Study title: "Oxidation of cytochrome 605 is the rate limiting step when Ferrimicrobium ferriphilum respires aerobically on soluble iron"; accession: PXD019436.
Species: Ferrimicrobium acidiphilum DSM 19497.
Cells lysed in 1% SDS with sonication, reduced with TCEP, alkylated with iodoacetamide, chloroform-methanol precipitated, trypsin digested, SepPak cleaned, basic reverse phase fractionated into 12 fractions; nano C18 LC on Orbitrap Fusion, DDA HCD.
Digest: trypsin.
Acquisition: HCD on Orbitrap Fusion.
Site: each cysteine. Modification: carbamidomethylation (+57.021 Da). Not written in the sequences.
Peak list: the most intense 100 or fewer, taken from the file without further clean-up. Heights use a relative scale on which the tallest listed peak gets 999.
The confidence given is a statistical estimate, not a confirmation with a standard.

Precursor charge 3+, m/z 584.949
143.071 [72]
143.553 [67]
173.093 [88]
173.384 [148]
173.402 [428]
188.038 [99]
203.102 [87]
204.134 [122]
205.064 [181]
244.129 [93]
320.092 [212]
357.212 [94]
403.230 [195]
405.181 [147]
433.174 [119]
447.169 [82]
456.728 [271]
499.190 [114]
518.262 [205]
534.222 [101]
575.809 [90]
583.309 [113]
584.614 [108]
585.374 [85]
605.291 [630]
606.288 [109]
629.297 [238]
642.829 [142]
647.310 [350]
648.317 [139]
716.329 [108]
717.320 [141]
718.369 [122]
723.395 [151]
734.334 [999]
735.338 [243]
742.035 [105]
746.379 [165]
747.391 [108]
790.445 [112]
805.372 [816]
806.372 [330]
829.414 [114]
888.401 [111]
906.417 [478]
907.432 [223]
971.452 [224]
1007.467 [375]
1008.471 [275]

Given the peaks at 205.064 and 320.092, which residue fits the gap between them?
Observed difference: 115.028. Matching residue: aspartate (D). Residue mass: 115.027.

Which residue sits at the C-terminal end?
Lysine, K.

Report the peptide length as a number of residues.
17 residues long.

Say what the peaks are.
y2 204.13; y4 403.23; y5 518.26; y6 605.29; y7 734.33; y8 805.37; y9 906.42; y10 1007.47; b2 205.06; b3 320.09; b4 433.17; b5 534.22; b6 647.31; b7 746.38; y7-18 716.33; y9-18 888.40; b6-64 583.31; b6-18 629.30; b8-18 829.41; a4 405.18; int TA 173.09; int TT 203.10; b6 13C 648.32; y7 13C 735.34; y8 13C 806.37; y10 13C 1008.47

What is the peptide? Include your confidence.
GM[Oxidation]DITIVTTAESDAQGK, 0.99

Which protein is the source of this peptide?
Large ribosomal subunit protein uL5 (rplE, A0A0D8FXN9), residues 158 to 174.